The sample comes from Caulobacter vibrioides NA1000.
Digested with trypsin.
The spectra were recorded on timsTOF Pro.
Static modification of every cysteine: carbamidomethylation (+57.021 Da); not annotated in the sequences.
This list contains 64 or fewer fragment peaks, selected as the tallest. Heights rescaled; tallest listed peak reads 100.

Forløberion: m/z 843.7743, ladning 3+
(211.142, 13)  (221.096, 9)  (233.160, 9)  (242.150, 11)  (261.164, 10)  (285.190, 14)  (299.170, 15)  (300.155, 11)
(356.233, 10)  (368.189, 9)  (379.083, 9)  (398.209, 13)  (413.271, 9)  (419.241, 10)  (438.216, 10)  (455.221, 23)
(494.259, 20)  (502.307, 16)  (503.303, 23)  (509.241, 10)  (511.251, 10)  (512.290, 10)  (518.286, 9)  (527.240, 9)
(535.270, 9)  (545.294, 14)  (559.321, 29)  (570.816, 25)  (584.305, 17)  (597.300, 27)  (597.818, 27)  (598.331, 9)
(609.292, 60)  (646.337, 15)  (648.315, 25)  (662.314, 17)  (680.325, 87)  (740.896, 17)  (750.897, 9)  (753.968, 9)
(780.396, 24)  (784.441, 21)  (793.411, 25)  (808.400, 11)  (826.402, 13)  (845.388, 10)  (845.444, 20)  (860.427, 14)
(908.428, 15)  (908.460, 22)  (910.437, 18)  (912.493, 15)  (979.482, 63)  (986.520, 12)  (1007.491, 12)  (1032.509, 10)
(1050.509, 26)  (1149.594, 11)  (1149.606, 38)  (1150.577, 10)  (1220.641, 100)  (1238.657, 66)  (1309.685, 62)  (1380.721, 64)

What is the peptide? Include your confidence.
{"IFLQGPGAGAGPTAAAVAADIADVM(ox)TK": "near certain"}

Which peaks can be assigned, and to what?
| m/z | ion |
|---|---|
| 1220.641 | y12 |
| 680.325 | y6 |
| 1238.657 | b14 |
| 1380.721 | b16 |
| 979.482 | y9 |
| 1309.685 | b15 |
| 609.292 | y5 |
| 1149.606 | b13-H2O |
| 559.321 | b5 |
| 1050.509 | y10 |
| 793.411 | y7 |
| 784.441 | b8 |
| 494.259 | y4 |
| 662.314 | y6-H2O |
| 502.307 | b4 |
| 912.493 | b10 |
| 299.170 | int(LQG) |
| 646.337 | y13^2 |
| 908.428 | y8 |
| 545.294 | y5-CH4SO |
| 986.520 | y10-CH4SO |
| 300.155 | int(ADI) |
| 1149.594 | y11 |
| 242.150 | int(LQ) |
| 356.233 | b3-H2O |
| 261.164 | b2 |
| 1150.577 | b13-NH3 |
| 1032.509 | y10-H2O |

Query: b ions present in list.
b2, b4, b5, b8, b10, b14, b15 and b16.

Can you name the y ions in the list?
y4, y5, y6, y7, y8, y9, y10, y11, y12 and y13.

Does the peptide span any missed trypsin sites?
No missed sites.

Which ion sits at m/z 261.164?
It is b2 at m/z 261.164: the first 2 residues (IF), charge 1+.